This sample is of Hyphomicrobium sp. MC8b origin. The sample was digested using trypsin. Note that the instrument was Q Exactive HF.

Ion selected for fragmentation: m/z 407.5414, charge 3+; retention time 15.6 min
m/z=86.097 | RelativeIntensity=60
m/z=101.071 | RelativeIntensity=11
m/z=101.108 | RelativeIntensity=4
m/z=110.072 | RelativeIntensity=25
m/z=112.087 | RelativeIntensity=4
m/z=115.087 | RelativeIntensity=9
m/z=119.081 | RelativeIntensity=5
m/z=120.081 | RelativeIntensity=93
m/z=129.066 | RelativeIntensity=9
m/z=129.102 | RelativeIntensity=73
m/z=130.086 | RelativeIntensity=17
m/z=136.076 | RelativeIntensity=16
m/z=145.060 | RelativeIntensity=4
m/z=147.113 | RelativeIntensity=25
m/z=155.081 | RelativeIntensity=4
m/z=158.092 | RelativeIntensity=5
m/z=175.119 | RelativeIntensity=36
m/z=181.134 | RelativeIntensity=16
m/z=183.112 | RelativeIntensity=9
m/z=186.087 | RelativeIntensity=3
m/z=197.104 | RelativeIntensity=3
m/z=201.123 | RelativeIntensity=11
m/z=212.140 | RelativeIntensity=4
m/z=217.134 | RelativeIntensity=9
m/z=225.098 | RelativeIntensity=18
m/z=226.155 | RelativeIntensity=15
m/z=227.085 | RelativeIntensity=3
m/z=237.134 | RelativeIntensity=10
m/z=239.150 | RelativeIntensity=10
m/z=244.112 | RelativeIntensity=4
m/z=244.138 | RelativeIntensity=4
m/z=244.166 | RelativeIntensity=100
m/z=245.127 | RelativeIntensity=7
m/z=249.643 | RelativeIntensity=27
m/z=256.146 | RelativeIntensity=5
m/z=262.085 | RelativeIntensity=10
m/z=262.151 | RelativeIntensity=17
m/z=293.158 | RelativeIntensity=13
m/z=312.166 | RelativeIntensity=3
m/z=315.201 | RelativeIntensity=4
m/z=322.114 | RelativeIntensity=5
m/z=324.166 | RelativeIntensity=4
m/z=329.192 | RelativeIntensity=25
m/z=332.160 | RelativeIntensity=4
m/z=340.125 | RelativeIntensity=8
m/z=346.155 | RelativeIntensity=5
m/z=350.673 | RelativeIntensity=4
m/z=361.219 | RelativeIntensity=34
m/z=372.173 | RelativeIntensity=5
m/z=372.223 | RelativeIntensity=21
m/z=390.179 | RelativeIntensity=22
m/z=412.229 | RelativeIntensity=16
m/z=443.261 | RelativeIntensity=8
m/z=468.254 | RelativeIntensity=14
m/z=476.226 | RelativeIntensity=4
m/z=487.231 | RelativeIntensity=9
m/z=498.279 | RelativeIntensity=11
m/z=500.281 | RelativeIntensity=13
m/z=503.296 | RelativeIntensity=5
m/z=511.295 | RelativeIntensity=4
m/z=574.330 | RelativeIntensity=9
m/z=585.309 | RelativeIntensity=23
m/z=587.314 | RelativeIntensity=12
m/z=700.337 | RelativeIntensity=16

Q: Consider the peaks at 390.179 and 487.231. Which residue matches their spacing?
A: The two peaks differ by 97.052; this matches proline (P), residue mass 97.053.

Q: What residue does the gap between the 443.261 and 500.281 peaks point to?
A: gap=57.020; residue=glycine (G); residue mass=57.021

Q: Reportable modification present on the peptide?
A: Yes, the following: carbamidomethylation on C3.

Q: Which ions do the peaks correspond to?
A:
147.113,y1+ +K
244.166,y2+ +P
315.201,y3+ +A
372.223,y4+ +G
443.261,y5+ +A
500.281,y6+ +G
587.314,y7+ +S
390.179,b3+ +KTC[Carbamidomethyl]
487.231,b4+ +P
129.102,y1-H2O+
130.086,y1-NH3+
226.155,y2-H2O+
212.140,b2-H2O+
372.173,b3-H2O+
101.108,a1+
186.087,internal-GAG
332.160,internal-PFS
120.081,imm. F

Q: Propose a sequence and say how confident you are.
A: KTC[Carbamidomethyl]PFSGAGAPK
P(correct): 99%

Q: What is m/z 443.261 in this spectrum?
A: Peak m/z 443.261 -> y5+: the last 5 residues (AGAPK), charge 1+.

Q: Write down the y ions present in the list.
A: y1, y2, y3, y4, y5, y6 and y7.

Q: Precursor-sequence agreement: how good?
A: Calculated m/z: 407.5413; error: +0.3 ppm.